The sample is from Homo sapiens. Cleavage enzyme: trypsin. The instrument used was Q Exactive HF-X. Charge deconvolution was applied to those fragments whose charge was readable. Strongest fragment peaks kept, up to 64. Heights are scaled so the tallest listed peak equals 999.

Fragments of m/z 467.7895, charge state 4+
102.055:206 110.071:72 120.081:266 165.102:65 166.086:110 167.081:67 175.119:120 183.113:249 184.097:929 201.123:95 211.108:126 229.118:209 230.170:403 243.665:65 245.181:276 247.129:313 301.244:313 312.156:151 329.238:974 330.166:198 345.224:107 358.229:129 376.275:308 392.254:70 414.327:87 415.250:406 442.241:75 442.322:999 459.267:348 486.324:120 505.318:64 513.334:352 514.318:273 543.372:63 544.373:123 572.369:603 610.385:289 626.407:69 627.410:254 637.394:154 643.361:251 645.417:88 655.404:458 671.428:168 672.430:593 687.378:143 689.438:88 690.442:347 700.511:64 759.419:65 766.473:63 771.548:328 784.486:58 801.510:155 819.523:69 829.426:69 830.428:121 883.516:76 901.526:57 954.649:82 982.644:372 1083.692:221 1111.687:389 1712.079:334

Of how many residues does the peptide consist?
Its length is 10 residues.

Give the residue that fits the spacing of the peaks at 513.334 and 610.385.
The step is 97.051; proline (P) has residue mass 97.053 and matches it.

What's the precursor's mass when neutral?
Applying (m/z − 1.00728) × 4 yields 1867.129 Da.

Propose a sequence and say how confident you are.
(+229.16)-K(+229.16)LAPNEFPHK(+229.16) 99%

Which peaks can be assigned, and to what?
E immonium 102.055
H immonium 110.071
F immonium 120.081
cleaved tag 230.170
y1 376.275
y2 513.334
y3 610.385
b2 700.511
b3 771.548
a5 954.649
b5 982.644
a6 1083.692
b6 1111.687

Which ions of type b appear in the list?
b2, b3, b5 and b6.

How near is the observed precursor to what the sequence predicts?
Theoretical m/z = 467.7895, thus error = 0.0 ppm.